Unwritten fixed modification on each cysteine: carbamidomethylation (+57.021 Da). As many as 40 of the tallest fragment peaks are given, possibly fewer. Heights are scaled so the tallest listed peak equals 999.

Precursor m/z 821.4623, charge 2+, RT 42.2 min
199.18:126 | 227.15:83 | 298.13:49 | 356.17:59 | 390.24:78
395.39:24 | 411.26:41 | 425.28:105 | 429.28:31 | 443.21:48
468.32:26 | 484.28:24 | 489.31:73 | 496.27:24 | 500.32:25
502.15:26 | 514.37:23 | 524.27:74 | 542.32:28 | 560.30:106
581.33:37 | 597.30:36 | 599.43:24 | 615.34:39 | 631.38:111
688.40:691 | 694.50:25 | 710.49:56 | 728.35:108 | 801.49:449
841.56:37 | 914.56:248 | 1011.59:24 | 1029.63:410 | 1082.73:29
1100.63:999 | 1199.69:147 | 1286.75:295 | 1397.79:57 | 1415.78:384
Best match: IIESVADLLGAAVGASR (0.99)
PTMs: none
Chemical formula: C71H124N20O24
Calculated monoisotopic mass: 1640.9097 Da
Precursor mass error: +0.2 ppm
Residues whose order the peaks leave open: G14-R17
Ions assigned: [(390.24, "y4+"), (489.31, "y5+"), (560.30, "y6+"), (631.38, "y7+"), (688.40, "y8+"), (801.49, "y9+"), (914.56, "y10+"), (1029.63, "y11+"), (1100.63, "y12+"), (1199.69, "y13+"), (1286.75, "y14+"), (1415.78, "y15+"), (227.15, "b2+"), (356.17, "b3+"), (443.21, "b4+"), (728.35, "b7+"), (841.56, "b8+"), (1082.73, "b11+"), (1397.79, "y15-H2O+"), (425.28, "b4-H2O+"), (524.27, "b5-H2O+"), (710.49, "b7-H2O+"), (199.18, "a2+"), (514.37, "a5+")]

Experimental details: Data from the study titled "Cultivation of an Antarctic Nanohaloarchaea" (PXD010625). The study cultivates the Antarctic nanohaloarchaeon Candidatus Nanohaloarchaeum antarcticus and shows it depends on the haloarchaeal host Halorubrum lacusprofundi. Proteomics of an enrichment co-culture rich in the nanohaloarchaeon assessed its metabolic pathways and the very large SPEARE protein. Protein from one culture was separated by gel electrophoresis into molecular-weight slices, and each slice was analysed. Conditions of this sample: run type: fraction series; organism: Candidatus Nanohaloarchaeum antarcticus with Halorubrum lacusprofundi (enrichment co-culture); material: cells (whole cell protein extract); extract: SDS-PAGE gel slice, in-gel trypsin digest; fraction: gel slice below 52 kDa. The protease used was trypsin. Data were collected on Orbitrap Fusion Lumos. Fragment m/z values are accurate only to about 0.5.